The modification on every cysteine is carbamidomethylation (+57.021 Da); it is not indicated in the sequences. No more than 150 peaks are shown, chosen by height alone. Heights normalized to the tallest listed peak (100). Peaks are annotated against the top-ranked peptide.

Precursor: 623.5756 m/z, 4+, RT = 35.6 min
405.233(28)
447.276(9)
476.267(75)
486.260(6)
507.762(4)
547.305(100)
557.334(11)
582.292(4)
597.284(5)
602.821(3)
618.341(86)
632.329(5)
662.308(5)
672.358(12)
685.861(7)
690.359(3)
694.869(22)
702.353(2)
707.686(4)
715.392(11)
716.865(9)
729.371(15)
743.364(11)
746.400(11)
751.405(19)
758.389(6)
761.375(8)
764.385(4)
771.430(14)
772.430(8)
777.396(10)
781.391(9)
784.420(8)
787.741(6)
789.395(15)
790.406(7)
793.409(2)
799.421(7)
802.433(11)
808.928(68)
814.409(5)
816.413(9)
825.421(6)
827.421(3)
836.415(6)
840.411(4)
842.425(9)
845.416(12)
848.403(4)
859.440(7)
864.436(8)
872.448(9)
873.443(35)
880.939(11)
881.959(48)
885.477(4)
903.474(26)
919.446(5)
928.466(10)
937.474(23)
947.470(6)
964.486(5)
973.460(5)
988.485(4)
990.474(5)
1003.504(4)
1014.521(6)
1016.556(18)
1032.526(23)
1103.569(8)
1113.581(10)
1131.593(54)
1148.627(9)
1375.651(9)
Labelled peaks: y(3) +VMR = 405.233, y(4) +A = 476.267, y(5) +A = 547.305, y(6) +A = 618.341, y(7) +Q = 746.400, y(9) +DE = 990.474, y(10) +L = 1103.569, y(15) 2+ = 845.416, y(19) 3+ = 707.686, y(22) 3+ +ASV = 793.409, b(7) = 715.392, b(8) +S = 802.433, b(9) +T = 903.474, b(10) +E = 1032.526, b(11) +V = 1131.593, b(13) 2+ +KE = 694.869, b(14) 2+ +L = 751.405, b(15) 2+ +D = 808.928, b(16) 2+ +E = 873.443, b(17) 2+ +Q = 937.474, b(21) 3+ = 729.371, y(9)-NH3 = 973.460, y(15)-H2O 2+ = 836.415, y(18)-NH3 2+ = 988.485, b(8)-H2O = 784.420, b(9)-H2O = 885.477, b(10)-H2O = 1014.521, b(10)-H2O 2+ = 507.762, b(11)-H2O = 1113.581, b(13)-H2O 2+ = 685.861, b(16)-H2O 2+ = 864.436, b(17)-H2O 2+ = 928.466, b(18)-NH3 2+ = 964.486, int EVKE = 486.260
Putative peptide: LASVKDTSTEVKELDEQAAAVMR
Chance of being right: 99%
PTMs: none | Calculated monoisotopic mass: 2490.2636 Da | Error: +3.9 ppm | Observed mass: 2490.273 Da | Stretches of unproven order: A2-V4, K5-T7, K12-E13, M22-R23

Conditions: The sample is from Arabidopsis thaliana. Recorded for this sample: strain: Col-0; time: 2.5 weeks growth; medium: soil, 16 hour photoperiod. Digestion was done with trypsin. Instrument for these spectra: Q Exactive.